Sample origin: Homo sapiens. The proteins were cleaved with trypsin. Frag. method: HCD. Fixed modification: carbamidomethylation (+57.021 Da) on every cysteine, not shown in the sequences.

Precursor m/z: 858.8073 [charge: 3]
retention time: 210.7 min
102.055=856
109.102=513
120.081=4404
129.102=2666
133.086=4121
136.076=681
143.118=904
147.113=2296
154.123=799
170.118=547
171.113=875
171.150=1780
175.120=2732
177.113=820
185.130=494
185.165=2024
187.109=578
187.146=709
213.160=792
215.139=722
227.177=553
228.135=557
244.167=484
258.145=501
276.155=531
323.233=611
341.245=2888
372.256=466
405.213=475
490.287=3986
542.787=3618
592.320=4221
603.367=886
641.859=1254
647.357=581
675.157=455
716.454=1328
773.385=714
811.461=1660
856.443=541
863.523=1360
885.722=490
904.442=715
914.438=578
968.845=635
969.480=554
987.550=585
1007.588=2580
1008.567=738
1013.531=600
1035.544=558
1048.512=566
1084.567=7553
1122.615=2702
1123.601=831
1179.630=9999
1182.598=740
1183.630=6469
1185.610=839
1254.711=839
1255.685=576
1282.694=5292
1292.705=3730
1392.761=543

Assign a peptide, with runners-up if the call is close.
GILERLESGEVVIGDGSFLITLEK
Posterior probability: 0.99

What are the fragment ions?
y1 +K: 147.11
y2 +E: 276.16
y4 +TL: 490.29
y5 +I: 603.37
y6 +L: 716.45
y7 +F: 863.52
y9 +GS: 1007.59
y10 +D: 1122.62
y11 +G: 1179.63
y12 +I: 1292.71
b2 +GI: 171.11
b7: 811.46
b10 +SGE: 1084.57
b10^2: 542.79
b11 +V: 1183.63
b11^2: 592.32
b12 +V: 1282.69
b12^2: 641.86
b17^2: 856.44
y1-H2O: 129.10
y2-H2O: 258.15
a2: 143.12
a12: 1254.71
internal VI-CO: 185.17
internal IT-CO: 187.15
internal VI: 213.16
internal IT: 215.14
internal IL: 227.18
internal GSFL: 405.21
immonium E: 102.06
immonium F: 120.08

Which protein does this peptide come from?
S-methylmethionine--homocysteine S-methyltransferase BHMT2 (BHMT2, Q9H2M3), residues 12 to 35.

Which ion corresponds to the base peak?
m/z 1179.630: y11, the last 11 residues (GDGSFLITLEK), charge 1+.

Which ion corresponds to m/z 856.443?
m/z 856.443: b17^2, the first 17 residues (GILERLESGEVVIGDGS), charge 2+.

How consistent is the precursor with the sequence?
Calculation gives m/z 858.8057, hence an error of +1.9 ppm.